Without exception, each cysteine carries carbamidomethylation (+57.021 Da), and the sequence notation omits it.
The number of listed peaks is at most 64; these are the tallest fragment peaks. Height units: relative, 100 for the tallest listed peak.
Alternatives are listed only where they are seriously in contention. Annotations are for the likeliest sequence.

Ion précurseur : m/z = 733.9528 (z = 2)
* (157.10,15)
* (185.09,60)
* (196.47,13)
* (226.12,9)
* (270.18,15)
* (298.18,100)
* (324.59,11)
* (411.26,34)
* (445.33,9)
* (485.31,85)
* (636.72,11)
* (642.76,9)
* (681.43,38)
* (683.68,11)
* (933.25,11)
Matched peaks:
298.18: b3
485.31: y4
185.09: b2
681.43: y6
411.26: b4
270.18: a3
157.10: a2
226.12: PQ internal
ID: (+26.02)-SAIIIYVPVPQLK (about even)
Neutral mass: 1465.891 Da

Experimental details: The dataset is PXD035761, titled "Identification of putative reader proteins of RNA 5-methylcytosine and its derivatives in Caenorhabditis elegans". The sample was obtained from Caenorhabditis elegans. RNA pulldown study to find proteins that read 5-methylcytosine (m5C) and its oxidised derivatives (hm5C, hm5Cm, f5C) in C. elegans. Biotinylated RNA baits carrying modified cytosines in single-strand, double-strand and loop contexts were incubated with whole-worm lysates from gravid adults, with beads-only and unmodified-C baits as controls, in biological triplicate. The protease used was trypsin. The measurements were made on Q Exactive. Peaks come from MaxQuant's processed lists, in which most multiply charged fragments are given as 1+.